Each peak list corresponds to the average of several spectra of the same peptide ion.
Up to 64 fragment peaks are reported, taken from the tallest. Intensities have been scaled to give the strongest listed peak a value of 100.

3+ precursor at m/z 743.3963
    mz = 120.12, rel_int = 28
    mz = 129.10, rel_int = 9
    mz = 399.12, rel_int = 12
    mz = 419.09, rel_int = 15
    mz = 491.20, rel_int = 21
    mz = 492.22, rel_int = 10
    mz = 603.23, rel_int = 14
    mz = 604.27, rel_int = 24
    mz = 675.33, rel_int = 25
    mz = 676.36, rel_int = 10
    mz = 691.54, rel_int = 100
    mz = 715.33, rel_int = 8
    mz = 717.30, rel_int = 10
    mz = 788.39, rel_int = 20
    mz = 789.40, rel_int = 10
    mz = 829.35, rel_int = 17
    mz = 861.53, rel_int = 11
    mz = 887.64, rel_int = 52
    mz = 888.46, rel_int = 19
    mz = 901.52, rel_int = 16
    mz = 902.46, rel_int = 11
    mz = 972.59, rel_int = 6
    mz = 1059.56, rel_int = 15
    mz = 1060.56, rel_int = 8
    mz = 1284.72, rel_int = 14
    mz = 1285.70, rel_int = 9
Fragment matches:
* 491.20 = y(5)
* 604.27 = y(6)
* 675.33 = y(7)
* 788.39 = y(8)
* 901.52 = y(9)
* 972.59 = y(10)
* 1059.56 = y(11)
* 1284.72 = y(13)
* 691.54 = y(14)++
* 861.53 = y(17)++
* 129.10 = y(1)-H2O
* 419.09 = b(3)-NH3
* 603.23 = b(5)-NH3
* 715.33 = b(6)-H2O
* 829.35 = b(7)-H2O
* 120.12 = imm F
* 676.36 = y(7) isotope
* 789.40 = y(8) isotope
* 902.46 = y(9) isotope
* 1060.56 = y(11) isotope
* 1285.70 = y(13) isotope
Rank 1: QFC(+57.02)AIINPPQSAILAIGSAEK (0.99)
PTMs: carbamidomethylation on C3
Chemical formula: C99H162N26O30S
Share of listed intensity explained: 79%
Stretches of unproven order: Q1-A4, I5-N7, P9-Q10, G17-K21

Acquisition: Organism: Zea mays. Peptides were fragmented with HCD. Low-resolution MS/MS; allow 0.5 m/z on fragment masses.